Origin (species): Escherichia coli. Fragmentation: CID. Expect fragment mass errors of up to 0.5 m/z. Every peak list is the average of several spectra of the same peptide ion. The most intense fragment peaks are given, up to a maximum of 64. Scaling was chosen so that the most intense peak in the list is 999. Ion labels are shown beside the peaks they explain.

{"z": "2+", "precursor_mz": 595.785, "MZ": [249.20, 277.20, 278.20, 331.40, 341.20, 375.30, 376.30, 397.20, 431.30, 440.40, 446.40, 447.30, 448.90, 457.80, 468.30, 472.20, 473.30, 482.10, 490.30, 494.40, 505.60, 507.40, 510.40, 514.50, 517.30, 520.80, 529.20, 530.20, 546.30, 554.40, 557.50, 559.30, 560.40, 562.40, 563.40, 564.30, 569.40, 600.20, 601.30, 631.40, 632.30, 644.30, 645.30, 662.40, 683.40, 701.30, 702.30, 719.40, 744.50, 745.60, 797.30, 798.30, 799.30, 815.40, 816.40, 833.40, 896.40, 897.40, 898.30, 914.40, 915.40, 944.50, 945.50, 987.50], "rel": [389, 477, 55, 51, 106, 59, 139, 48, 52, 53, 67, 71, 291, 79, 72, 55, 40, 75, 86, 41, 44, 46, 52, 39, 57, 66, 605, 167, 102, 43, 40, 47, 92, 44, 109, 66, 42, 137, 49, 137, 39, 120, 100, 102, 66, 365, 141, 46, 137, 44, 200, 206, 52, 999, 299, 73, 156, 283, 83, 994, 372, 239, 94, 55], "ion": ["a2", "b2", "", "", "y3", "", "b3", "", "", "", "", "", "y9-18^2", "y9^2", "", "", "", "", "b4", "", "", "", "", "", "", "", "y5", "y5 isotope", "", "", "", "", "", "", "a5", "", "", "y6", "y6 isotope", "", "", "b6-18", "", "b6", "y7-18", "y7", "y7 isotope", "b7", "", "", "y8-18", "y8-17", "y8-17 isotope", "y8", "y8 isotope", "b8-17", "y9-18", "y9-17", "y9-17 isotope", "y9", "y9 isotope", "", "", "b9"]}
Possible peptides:
- YLVNTAGMHAN (confidence 99%)
Intensity explained: 76%
Backbone bonds with an ion: 8 of 10
From protein: Alpha-ketoglutarate permease (kgtP, P0AEX3)
Protein positions: 269-279
Protein's organism: Escherichia coli
Order taken from the database: Y1-L2, A10-N11